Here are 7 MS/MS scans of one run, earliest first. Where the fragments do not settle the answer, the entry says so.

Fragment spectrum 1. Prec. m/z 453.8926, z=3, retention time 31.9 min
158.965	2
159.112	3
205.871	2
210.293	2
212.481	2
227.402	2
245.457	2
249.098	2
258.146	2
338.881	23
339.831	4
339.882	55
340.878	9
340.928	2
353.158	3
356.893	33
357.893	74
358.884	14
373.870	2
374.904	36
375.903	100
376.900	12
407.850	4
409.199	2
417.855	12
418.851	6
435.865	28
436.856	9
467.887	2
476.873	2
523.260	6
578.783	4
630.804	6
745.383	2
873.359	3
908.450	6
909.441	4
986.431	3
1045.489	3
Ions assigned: [(159.11, "a2"), (258.15, "y2-NH3"), (523.26, "y8++"), (578.78, "y9-NH3++"), (630.80, "y10++"), (745.38, "y6"), (908.45, "y7")]
First choice: VSQHYNENIQK
Confidence: fairly confident
Modified residues: none | Formula: C58H90N18O20 | Error: -1.4 ppm | Species: Streptococcus pneumoniae | Residues whose order the peaks leave open: S2-Q3, N6-K11

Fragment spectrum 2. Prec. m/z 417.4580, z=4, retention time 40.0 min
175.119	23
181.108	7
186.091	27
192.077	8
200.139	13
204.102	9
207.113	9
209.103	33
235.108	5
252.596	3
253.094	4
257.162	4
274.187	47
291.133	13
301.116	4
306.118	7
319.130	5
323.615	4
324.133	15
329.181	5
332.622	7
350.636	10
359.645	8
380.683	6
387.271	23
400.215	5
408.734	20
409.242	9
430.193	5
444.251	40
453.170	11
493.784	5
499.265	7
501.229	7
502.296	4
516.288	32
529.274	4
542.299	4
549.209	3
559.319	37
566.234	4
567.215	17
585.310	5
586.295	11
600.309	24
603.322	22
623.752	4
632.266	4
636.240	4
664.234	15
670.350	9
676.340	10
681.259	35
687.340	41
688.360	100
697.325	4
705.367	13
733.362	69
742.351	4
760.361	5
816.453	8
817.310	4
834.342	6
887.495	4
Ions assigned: [(175.12, "y1"), (181.11, "a2"), (200.14, "internal-AK"), (209.10, "b2"), (253.09, "internal-HD"), (257.16, "y2-NH3"), (274.19, "y2"), (306.12, "b3-H2O"), (324.13, "b3"), (329.18, "internal-AKE"), (332.62, "b6-NH3++"), (387.27, "y3"), (400.22, "y7-NH3++"), (408.73, "y7++"), (430.19, "internal-KEGD"), (444.25, "y8++"), (453.17, "b4"), (493.78, "y9++"), (502.30, "y4"), (549.21, "b5-H2O"), (559.32, "y5"), (567.22, "b5"), (632.27, "b12-NH3++"), (664.23, "b6-NH3"), (670.35, "y6-H2O"), (681.26, "b6"), (688.36, "y6"), (697.33, "b13++"), (816.45, "y7"), (834.34, "b8-NH3"), (887.50, "y8")]
First choice: AHDENNVAKEGDIVR
Confidence: confident
Modified residues: none | Formula: C68H111N23O26 | Error: -2.5 ppm | Species: Streptococcus pneumoniae | Residues whose order the peaks leave open: A1-H2

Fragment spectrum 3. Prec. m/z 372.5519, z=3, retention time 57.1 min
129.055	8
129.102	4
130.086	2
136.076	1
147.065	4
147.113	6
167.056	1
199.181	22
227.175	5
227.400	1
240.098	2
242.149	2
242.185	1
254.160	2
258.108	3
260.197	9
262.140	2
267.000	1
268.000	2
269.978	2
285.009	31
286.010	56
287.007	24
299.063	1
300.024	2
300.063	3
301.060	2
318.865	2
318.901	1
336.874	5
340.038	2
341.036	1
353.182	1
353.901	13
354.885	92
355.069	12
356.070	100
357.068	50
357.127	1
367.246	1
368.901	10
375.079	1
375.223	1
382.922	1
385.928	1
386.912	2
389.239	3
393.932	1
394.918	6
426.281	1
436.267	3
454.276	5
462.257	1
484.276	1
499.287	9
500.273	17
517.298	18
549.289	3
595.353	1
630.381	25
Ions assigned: [(129.10, "y1-H2O"), (130.09, "y1-NH3"), (147.11, "y1"), (254.16, "b2"), (262.14, "y2"), (367.25, "b3"), (375.22, "y3"), (426.28, "a4"), (436.27, "b4-H2O"), (454.28, "b4"), (462.26, "y4"), (549.29, "y5")]
First choice: RPISISSIDK
Confidence: fairly confident
Modified residues: none | Formula: C48H86N14O16 | Error: -0.7 ppm | Species: Streptococcus pneumoniae | Residues whose order the peaks leave open: R1-P2

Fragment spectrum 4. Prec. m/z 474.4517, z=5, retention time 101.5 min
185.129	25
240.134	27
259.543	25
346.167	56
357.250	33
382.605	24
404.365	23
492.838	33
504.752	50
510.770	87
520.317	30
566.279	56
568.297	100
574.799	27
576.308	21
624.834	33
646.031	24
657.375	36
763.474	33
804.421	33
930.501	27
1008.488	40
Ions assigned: [(346.17, "b6++"), (504.75, "b9++"), (510.77, "y9++"), (566.28, "y10-NH3++"), (574.80, "y10++"), (804.42, "b7"), (1008.49, "b9")]
First choice: RPHDQGLFGIVQGAGFEDLRR
Confidence: fairly confident
Modified residues: none | Formula: C104H162N34O30 | Error: +1.1 ppm | Species: Streptococcus pneumoniae | Residues whose order the peaks leave open: R1-G6, F8-G9, I10-V11, G13-R21

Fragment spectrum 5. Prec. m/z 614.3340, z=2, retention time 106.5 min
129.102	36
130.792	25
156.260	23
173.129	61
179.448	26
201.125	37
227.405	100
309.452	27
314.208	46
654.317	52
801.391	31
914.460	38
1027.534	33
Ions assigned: [(129.10, "y1-H2O"), (173.13, "a2"), (201.13, "b2"), (314.21, "b3"), (654.32, "y6"), (801.39, "y7"), (914.46, "y8"), (1027.53, "y9")]
First choice: SIILFAYGESK
Confidence: tentative
Other candidates: SILLFAYGESK, tentative
Mass alone cannot separate the I and L versions.

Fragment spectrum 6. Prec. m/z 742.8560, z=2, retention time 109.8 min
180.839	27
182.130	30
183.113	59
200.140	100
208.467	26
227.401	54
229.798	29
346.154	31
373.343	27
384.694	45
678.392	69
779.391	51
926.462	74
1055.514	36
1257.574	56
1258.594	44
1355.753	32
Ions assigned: [(200.14, "a2"), (779.39, "y6"), (926.46, "y7"), (1055.51, "y8"), (1257.57, "y10")]
First choice: QVMAEFFEQDLK
Confidence: fairly confident
Modified residues: none | Formula: C67H101N15O21S | Error: -2.9 ppm | Species: Streptococcus pneumoniae | Residues whose order the peaks leave open: Q1-V2, M3-A4, F7-K12

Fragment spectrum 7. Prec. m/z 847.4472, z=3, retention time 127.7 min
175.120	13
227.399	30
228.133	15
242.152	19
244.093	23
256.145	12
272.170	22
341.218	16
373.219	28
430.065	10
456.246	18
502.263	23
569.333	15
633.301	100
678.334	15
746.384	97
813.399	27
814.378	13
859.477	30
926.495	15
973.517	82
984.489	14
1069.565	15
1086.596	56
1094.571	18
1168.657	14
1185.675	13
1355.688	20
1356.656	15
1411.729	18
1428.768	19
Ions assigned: [(175.12, "y1"), (228.13, "internal-LN"), (242.15, "b3"), (244.09, "internal-NE"), (272.17, "y2"), (341.22, "b4"), (373.22, "y3"), (456.25, "b5"), (502.26, "y4"), (569.33, "b6"), (633.30, "y5"), (746.38, "y6"), (813.40, "b8"), (859.48, "y7"), (926.50, "b9"), (973.52, "y8"), (1069.57, "y9-NH3"), (1086.60, "y9"), (1094.57, "b11-H2O"), (1168.66, "y10-NH3"), (1185.68, "y10"), (1355.69, "b13"), (1411.73, "y12-NH3"), (1428.77, "y12")]
First choice: ALGVDIEDLSVNEVLNLIMETPR
Confidence: confident
Modified residues: none | Formula: C110H186N28O38S | Error: -0.2 ppm | Species: Streptococcus pneumoniae | Residues whose order the peaks leave open: A1-G3, E7-D8, S10-V11, N12-E13

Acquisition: Origin (species): Streptococcus pneumoniae D39. Recorded for this sample: strain: D39; material: cell lysate; medium: C+Y medium; time: exponential phase (OD600 0.2); extract: GFP-Trap pull-down. Protease used: trypsin. Analysis was carried out on Orbitrap Exploris 480.